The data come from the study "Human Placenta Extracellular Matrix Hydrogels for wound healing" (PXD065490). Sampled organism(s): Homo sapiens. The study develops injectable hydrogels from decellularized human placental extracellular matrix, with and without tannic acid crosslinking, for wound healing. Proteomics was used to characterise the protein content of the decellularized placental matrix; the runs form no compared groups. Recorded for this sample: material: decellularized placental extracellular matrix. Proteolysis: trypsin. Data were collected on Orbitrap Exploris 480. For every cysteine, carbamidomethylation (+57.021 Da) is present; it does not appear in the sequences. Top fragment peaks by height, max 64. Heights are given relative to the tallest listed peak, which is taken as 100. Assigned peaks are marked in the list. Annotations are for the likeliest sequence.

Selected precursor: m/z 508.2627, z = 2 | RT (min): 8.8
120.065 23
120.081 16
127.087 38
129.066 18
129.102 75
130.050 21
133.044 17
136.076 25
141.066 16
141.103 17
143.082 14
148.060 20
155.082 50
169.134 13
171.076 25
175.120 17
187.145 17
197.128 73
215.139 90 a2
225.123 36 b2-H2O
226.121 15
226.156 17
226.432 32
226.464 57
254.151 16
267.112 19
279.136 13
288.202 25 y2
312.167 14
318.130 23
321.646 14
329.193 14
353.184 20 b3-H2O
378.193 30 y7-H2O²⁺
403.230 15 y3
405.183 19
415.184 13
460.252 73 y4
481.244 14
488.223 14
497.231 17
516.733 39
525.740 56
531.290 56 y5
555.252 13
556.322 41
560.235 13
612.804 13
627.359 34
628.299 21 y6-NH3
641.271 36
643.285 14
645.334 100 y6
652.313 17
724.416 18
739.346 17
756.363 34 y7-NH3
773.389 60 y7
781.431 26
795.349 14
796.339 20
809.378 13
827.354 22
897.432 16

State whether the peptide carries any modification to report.
No reportable modification.

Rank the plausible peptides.
ELQNAGDRL
Confidence: 99%
Also possible: none

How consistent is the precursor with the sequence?
Against the calculated m/z of 508.2620, the error is +1.4 ppm.

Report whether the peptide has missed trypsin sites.
The missed-cleavage count is 1, with no cut after R8.

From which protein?
Plectin (PLEC, Q15149), residues 811 to 819.